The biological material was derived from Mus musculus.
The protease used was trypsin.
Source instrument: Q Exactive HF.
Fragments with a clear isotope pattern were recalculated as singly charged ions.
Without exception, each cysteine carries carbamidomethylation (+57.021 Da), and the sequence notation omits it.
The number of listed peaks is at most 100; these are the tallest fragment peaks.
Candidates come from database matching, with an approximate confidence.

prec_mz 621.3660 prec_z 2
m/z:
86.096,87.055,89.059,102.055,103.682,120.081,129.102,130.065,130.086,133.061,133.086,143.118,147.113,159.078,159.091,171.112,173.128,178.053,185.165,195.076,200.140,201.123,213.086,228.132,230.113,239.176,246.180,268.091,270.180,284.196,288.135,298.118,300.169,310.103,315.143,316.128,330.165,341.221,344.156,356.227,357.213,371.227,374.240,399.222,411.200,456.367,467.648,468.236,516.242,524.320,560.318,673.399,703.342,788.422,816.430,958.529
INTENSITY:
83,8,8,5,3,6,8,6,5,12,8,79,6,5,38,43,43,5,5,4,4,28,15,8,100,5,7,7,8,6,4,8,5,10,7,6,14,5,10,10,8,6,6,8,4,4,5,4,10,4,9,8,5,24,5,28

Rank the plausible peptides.
AVLGLDLWQVK (secure)

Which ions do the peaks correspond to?
imm. L/I at 86.096, y1-H2O at 129.102, y1-NH3 at 130.086, a2 at 143.118, y1 at 147.113, imm. W at 159.091, b2 at 171.112, internal QV-CO at 200.140, internal QV at 228.132, y2 at 246.180, internal VLG at 270.180, b3 at 284.196, internal LW at 300.169, internal WQ at 315.143, b4 at 341.221, y3-H2O at 356.227, y3-NH3 at 357.213, y3 at 374.240, internal LGLD at 399.222, y4 at 560.318, y5 at 673.399, y6 at 788.422, y8 at 958.529